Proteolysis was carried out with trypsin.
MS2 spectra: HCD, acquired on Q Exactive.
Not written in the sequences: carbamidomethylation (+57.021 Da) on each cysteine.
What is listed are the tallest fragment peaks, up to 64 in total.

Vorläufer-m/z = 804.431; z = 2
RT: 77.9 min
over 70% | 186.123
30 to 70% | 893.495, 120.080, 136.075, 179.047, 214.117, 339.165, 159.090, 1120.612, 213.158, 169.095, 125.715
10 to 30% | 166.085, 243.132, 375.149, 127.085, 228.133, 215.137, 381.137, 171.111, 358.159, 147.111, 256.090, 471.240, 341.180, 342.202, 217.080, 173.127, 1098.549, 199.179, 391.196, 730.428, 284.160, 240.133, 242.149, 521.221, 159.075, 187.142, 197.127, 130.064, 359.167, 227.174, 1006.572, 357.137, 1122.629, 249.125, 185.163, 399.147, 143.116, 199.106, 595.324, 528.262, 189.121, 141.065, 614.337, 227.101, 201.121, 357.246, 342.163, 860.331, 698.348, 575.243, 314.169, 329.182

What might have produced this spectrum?
GTDTLNIYLDELIK - confident

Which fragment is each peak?
| m/z | ion |
|---|---|
| 136.075 | immonium Y |
| 141.065 | b2-H2O |
| 147.111 | y1 |
| 159.075 | b2 |
| 256.090 | b3-H2O |
| 357.137 | b4-H2O |
| 358.159 | LDE internal |
| 375.149 | b4 |
| 391.196 | NIY internal |
| 471.240 | LDEL internal |
| 521.221 | YLDE internal |
| 730.428 | y6 |
| 893.495 | y7 |
| 1006.572 | y8 |
| 1120.612 | y9 |

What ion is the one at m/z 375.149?
The signal at m/z 375.149 is annotated b4: the first 4 residues (GTDT), charge 1+.